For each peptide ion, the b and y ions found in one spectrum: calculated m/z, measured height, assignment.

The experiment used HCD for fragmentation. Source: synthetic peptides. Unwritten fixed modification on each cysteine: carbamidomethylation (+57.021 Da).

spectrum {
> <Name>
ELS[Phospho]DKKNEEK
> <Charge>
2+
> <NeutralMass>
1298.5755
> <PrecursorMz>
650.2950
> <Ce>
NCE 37
m/z (Th),Rel. Int.,Annotation
147.113,1.000,y1
243.134,0.080,b2
276.155,0.550,y2
388.219,0.430,y6^2
405.198,0.180,y3
445.733,0.110,y7^2
519.241,0.890,y4
647.336,0.810,y5
775.431,0.460,y6
890.458,0.220,y7
}

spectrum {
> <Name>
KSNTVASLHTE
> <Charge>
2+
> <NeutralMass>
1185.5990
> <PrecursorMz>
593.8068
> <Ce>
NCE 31
m/z (Th),Rel. Int.,Annotation
148.060,0.167,y1
216.134,0.125,b2
249.108,0.514,y2
330.177,0.056,b3
386.167,0.542,y3
431.225,0.042,b4
469.756,1.000,b9^2
499.251,0.069,y4
520.280,0.778,b10^2
530.293,0.111,b5
586.283,0.236,y5
601.330,0.083,b6
657.320,0.472,y6
688.362,0.111,b7
756.389,0.208,y7
801.446,0.667,b8
857.436,0.139,y8
938.505,0.250,b9
971.479,0.194,y9
1058.511,0.431,y10
}

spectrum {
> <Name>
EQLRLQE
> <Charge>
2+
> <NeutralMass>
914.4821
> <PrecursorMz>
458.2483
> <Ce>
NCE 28
m/z (Th),Rel. Int.,Annotation
148.060,0.460,y1
258.108,0.368,b2
276.119,0.092,y2
329.698,0.046,y5^2
384.722,0.080,b6^2
389.203,0.046,y3
393.727,0.023,y6^2
527.294,0.126,b4
545.304,0.540,y4
640.378,0.207,b5
658.388,1.000,y5
768.436,0.138,b6
786.447,0.092,y6
}

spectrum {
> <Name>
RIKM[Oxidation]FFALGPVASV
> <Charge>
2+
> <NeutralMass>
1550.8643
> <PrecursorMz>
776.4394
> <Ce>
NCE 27
m/z (Th),Rel. Int.,Annotation
205.118,0.214,y2
472.277,0.357,y5
529.298,0.357,y6
540.805,0.214,b9^2
589.331,0.286,b10^2
638.865,1.000,b11^2
642.382,0.214,y7
674.384,0.929,b12^2
717.900,0.571,b13^2
839.460,0.143,b6
910.497,0.286,b7
1023.581,0.571,b8
1080.602,0.428,b9
1276.724,0.143,b11
1347.761,0.071,b12
}

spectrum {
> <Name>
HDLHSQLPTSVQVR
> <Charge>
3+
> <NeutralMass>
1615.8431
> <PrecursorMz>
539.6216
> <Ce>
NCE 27
m/z (Th),Rel. Int.,Annotation
175.119,0.020,y1
252.122,0.030,b4^2
253.093,0.030,b2
295.638,0.030,b5^2
359.667,0.750,b6^2
366.177,0.020,b3
393.727,0.440,y7^2
416.209,0.400,b7^2
450.269,0.040,y8^2
464.735,0.030,b8^2
501.314,0.030,y4
503.236,0.050,b4
515.259,0.010,b9^2
588.346,0.150,y5
590.268,0.040,b5
689.394,0.170,y6
718.327,0.140,b6
740.399,0.030,y13^2
786.447,1.000,y7
831.411,0.190,b7
899.531,0.080,y8
}

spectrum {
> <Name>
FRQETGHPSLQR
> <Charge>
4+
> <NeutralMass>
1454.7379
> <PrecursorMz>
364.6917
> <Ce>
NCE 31
m/z (Th),Rel. Int.,Annotation
152.592,0.010,b2^2
175.119,0.130,y1
216.621,0.020,b3^2
300.677,0.370,y5^2
303.178,0.120,y2
304.177,0.200,b2
369.206,0.050,y6^2
397.717,0.030,y7^2
416.262,0.170,y3
432.235,0.080,b3
436.897,0.070,y11^3
448.241,0.050,y8^2
503.294,0.470,y4
561.278,0.040,b4
600.346,1.000,y5
719.347,0.060,b6
737.405,0.010,y6
}

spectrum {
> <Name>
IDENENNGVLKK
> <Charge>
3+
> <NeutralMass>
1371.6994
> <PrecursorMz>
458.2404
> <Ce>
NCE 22
m/z (Th),Rel. Int.,Annotation
147.113,0.030,y1
229.118,0.100,b2
358.161,0.010,b3
386.737,0.010,y7^2
388.292,0.020,y3
451.259,0.010,y8^2
508.280,0.070,y9^2
544.382,0.030,y5
572.801,0.340,y10^2
630.315,1.000,y11^2
658.425,0.010,y6
772.468,0.010,y7
}

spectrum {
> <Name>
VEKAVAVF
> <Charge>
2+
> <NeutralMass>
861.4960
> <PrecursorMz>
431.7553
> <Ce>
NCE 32
m/z (Th),Rel. Int.,Annotation
166.086,1.000,y1
229.118,0.070,b2
265.155,0.090,y2
428.250,0.160,b4
527.319,0.130,b5
598.356,0.410,b6
634.392,0.050,y6
697.424,0.070,b7
763.435,0.020,y7
}

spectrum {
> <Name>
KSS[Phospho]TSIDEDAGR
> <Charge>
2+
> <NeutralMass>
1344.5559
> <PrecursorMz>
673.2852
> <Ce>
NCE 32
m/z (Th),Rel. Int.,Annotation
175.119,0.130,y1
216.134,0.290,b2
232.140,0.090,y2
303.178,0.870,y3
418.204,0.170,y4
547.247,0.510,y5
662.274,0.560,y6
775.358,0.340,y7
799.323,0.110,b7
862.390,0.470,y8
963.438,1.000,y9
1043.393,0.140,b9
1130.436,0.120,y10
1217.468,0.080,y11
}

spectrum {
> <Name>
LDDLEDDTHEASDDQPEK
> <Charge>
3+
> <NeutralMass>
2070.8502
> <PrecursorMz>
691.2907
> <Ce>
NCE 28
m/z (Th),Rel. Int.,Annotation
147.113,0.040,y1
229.118,0.350,b2
344.145,0.410,b3
373.208,0.220,y3
457.229,0.040,b4
501.267,0.110,y4
578.249,0.050,y10^2
586.272,0.030,b5
616.294,0.080,y5
628.773,0.130,y11^2
686.287,0.070,y12^2
731.321,0.030,y6
743.800,0.300,y13^2
808.321,0.650,y14^2
818.353,0.090,y7
864.863,0.340,y15^2
889.390,0.130,y8
922.377,1.000,y16^2
979.890,0.710,y17^2
1018.432,0.100,y9
1155.491,0.040,y10
1256.539,0.020,y11
}

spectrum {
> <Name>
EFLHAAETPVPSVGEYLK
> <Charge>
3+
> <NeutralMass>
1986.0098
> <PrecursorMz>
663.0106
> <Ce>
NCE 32
m/z (Th),Rel. Int.,Annotation
147.113,0.050,y1
260.197,0.030,y2
277.118,0.010,b2
423.260,0.050,y3
446.742,0.430,y8^2
450.217,0.040,b8^2
498.743,0.080,b9^2
527.261,0.060,b4
552.303,0.030,y4
598.298,0.140,b5
609.324,0.150,y5
669.336,0.090,b6
708.393,0.120,y6
718.364,0.040,b14^2
795.425,0.240,y7
798.378,0.150,b7
864.417,0.030,b16^2
892.477,1.000,y8
899.426,0.320,b8
991.546,0.020,y9
996.479,0.020,b9
1088.599,0.030,y10
1095.547,0.090,b10
}

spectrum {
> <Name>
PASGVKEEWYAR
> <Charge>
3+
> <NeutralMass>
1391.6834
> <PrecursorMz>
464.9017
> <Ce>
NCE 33
m/z (Th),Rel. Int.,Annotation
169.097,0.480,b2
175.119,0.550,y1
246.156,0.170,y2
256.129,0.090,b3
313.151,0.230,b4
409.219,0.440,y3
412.219,0.110,b5
491.243,0.470,y7^2
540.777,0.080,y8^2
569.288,0.150,y9^2
574.275,0.080,b10^2
595.299,0.720,y4
612.804,0.900,y10^2
648.323,0.910,y11^2
724.341,0.650,y5
853.384,1.000,y6
981.479,0.510,y7
}